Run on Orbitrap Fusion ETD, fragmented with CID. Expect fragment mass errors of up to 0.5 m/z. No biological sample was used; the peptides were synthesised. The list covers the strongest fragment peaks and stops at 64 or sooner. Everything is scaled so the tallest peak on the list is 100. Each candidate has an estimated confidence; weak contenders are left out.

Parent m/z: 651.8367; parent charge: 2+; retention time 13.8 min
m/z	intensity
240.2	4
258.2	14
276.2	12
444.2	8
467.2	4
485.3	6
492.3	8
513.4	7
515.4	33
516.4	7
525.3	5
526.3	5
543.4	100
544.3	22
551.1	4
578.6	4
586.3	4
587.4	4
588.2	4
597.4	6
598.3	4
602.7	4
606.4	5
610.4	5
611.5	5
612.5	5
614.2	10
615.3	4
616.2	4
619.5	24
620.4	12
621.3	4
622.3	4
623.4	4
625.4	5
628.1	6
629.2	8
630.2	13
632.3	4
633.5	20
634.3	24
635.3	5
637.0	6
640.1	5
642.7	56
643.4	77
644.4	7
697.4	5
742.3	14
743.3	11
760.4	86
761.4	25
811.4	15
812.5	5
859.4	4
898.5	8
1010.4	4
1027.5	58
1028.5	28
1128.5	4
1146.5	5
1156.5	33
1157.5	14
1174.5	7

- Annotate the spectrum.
  543.4 b5; 760.4 y7; 1027.5 b10; 642.7 precursor-H2O²⁺; 515.4 a5; 1156.5 b11; 1028.5 b10 M+1; 761.4 y7 M+1; 544.3 b5 M+1; 811.4 b8; 742.3 y7-H2O; 1157.5 b11 M+1; 258.2 y2-H2O; 276.2 y2; 444.2 b4; 898.5 b9; 492.3 y4; 526.3 b5-NH3; 1146.5 y11; 812.5 b8 M+1; 606.4 y5; 697.4 b7; 525.3 b5-H2O; 1010.4 b10-NH3; 859.4 y8

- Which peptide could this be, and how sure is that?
  RISSVPGNSEEK 99%